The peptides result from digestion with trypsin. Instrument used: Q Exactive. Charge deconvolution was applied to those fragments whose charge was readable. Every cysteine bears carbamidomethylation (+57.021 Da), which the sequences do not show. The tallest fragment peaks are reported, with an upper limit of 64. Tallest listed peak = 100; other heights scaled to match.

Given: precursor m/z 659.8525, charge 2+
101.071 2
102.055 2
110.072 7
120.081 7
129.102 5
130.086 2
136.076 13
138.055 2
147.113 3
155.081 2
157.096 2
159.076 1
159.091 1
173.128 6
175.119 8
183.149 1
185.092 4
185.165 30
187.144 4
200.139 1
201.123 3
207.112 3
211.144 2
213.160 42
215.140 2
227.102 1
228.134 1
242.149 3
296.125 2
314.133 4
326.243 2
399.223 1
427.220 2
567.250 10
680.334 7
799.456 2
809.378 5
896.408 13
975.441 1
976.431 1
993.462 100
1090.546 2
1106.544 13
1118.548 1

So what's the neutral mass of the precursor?
1317.690 Da = 2 × (m/z − 1.00728).

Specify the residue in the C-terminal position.
Arginine [R].

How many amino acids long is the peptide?
A total of 12 residues.

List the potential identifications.
LVIPSELGYGDR (0.99)

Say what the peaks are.
imm(E) = 102.06, imm(Y) = 136.08, internal-PS-CO = 157.10, y1 = 175.12, internal-IP-CO = 183.15, internal-PS = 185.09, a2 = 185.17, internal-IP = 211.14, b2 = 213.16, internal-PSE-H2O = 296.13, internal-PSE = 314.13, b3 = 326.24, internal-IPSE = 427.22, y5 = 567.25, y6 = 680.33, y7 = 809.38, y8 = 896.41, y9-NH3 = 976.43, y9 = 993.46, y10 = 1106.54

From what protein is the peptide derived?
peptidylprolyl isomerase (fkbp2, A9JSW0), residues 100 to 111.